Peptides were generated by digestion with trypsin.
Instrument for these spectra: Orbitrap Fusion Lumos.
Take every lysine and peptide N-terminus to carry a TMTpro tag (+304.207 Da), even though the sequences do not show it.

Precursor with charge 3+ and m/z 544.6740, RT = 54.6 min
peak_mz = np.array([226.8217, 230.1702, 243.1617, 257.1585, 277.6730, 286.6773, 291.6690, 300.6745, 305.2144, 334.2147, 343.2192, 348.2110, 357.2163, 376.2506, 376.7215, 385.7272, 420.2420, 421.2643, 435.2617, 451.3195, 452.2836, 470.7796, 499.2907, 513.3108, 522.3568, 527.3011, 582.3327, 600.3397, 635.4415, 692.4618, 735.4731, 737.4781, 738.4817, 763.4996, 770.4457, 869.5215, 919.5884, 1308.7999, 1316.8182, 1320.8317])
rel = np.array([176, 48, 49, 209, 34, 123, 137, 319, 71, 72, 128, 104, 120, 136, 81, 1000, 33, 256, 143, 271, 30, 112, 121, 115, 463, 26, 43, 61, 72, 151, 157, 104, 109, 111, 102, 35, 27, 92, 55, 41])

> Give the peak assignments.
257.1585 -> b(2)++ | 291.6690 -> b(3)-H2O++ | 300.6745 -> b(3)++ | 305.2144 -> tag ion | 348.2110 -> b(4)-H2O++ | 357.2163 -> b(4)++ | 376.2506 -> b(1) | 376.7215 -> b(5)-H2O++ | 385.7272 -> b(5)++ | 435.2617 -> b(6)++ | 451.3195 -> y(1) | 470.7796 -> b(7)++ | 499.2907 -> b(8)++ | 513.3108 -> b(2) | 522.3568 -> y(2) | 582.3327 -> b(3)-H2O | 600.3397 -> b(3) | 635.4415 -> y(3) | 692.4618 -> y(4) | 763.4996 -> y(5) | 770.4457 -> b(5) | 869.5215 -> b(6) | 919.5884 -> y(7)

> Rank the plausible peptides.
AHSLGVAGIAK
Confidence in the match: near certain

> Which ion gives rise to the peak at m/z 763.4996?
Assignment for m/z 763.4996: y(5), i.e. the last 5 residues (AGIAK), charge 1+.

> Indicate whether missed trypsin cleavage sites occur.
No, none.